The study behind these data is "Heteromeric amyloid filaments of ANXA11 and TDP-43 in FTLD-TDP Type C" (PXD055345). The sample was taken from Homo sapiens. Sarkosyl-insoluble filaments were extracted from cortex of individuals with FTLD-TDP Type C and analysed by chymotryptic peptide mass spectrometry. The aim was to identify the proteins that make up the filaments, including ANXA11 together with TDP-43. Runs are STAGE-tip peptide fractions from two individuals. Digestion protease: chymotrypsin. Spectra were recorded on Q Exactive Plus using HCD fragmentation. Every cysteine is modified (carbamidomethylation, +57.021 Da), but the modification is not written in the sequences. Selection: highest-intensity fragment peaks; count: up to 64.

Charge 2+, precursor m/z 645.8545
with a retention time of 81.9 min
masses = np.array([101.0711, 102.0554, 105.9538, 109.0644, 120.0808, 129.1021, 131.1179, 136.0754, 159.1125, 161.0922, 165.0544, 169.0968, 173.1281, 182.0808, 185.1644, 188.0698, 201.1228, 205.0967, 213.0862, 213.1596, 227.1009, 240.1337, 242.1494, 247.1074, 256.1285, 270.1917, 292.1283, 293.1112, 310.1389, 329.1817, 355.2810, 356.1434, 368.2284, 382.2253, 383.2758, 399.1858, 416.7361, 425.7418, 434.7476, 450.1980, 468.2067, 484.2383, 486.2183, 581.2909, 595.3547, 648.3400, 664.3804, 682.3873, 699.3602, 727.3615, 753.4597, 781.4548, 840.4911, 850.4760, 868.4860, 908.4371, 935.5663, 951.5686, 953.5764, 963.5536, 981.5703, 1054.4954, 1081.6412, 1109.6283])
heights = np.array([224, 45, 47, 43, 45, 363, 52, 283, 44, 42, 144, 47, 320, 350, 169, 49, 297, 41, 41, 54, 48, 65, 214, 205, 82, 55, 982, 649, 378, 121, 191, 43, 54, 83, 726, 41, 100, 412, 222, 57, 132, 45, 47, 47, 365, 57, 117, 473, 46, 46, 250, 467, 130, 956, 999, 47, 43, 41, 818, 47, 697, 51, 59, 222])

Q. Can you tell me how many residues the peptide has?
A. A total of 11 residues.

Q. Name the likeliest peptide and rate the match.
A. RIIPDSVSIQY
Probability: 0.99
Other possibilities: none close

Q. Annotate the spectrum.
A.
y1 +Y	182.0808
y2 +Q	310.1389
y8	908.4371
b2 +RI	270.1917
b3 +I	383.2758
b5 +PD	595.3547
b6 +S	682.3873
b7 +V	781.4548
b8 +S	868.4860
b8++	434.7476
b9 +I	981.5703
b10 +Q	1109.6283
y2-H2O	292.1283
y2-NH3	293.1112
b6-H2O	664.3804
b7-H2O++	382.2253
b8-H2O	850.4760
b8-H2O++	425.7418
b9-H2O	963.5536
a3	355.2810
a7	753.4597
a8	840.4911
a9	953.5764
a10	1081.6412
int. SI-CO	173.1281
int. SI	201.1228
int. PD	213.0862
int. IQ	242.1494
int. SIQ	329.1817
int. PDSV	399.1858
int. PDSVS	486.2183
imm(Q)	101.0711
imm(Y)	136.0754